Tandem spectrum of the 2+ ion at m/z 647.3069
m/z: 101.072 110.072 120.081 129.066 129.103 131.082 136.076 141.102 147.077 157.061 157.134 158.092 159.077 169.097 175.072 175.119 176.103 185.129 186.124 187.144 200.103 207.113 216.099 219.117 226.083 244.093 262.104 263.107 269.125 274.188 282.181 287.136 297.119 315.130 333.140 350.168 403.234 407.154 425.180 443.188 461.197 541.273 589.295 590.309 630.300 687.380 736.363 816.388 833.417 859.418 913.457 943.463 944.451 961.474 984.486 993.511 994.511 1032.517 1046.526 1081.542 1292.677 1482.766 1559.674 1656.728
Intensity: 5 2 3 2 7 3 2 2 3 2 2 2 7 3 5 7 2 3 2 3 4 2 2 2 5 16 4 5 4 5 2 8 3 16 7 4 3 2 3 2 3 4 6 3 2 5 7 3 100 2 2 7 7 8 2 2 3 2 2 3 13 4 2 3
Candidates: {"SSSAQPFGEEVR": "99%"}
Modifications: none
Elemental formula: C54H84N16O21
Protein match: nitric oxide dioxygenase (SMACR_05696, A0A8S8ZP45)
Protein positions: 313-324
Organism: Sordaria macrospora
Order not shown by the fragments: G8-E9
Peak labels:
| m/z | ion |
|---|---|
| 175.119 | y1 |
| 274.188 | y2 |
| 403.234 | y3 |
| 589.295 | y5 |
| 736.363 | y6 |
| 833.417 | y7 |
| 961.474 | y8 |
| 1032.517 | y9 |
| 175.072 | b2 |
| 262.104 | b3 |
| 333.140 | b4 |
| 461.197 | b5 |
| 158.092 | y1-NH3 |
| 816.388 | y7-NH3 |
| 943.463 | y8-H2O |
| 944.451 | y8-NH3 |
| 157.061 | b2-H2O |
| 244.093 | b3-H2O |
| 315.130 | b4-H2O |
| 443.188 | b5-H2O |
| 147.077 | a2 |
| 131.082 | internal SA-CO |
| 159.077 | internal SA |
| 200.103 | internal AQ |
| 269.125 | internal SAQ-H2O |
| 287.136 | internal SAQ |
| 101.072 | imm. Q |
| 120.081 | imm. F |

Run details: Source organism: Sordaria macrospora. Recorded for this sample: material: mycelium; medium: Sordaria Westergaard's medium with 50 nM biotin and 40 mg/L arginine; time: 4 days growth; treatment: biotin boost 10 µM, 30 min; extract: biotin affinity purification (Strep-Tactin). The protein sample was treated with trypsin for digestion. MS instrument: Q Exactive HF. These are deconvoluted peaks, so an ion of higher charge, the precursor included, can appear at its 1+ m/z.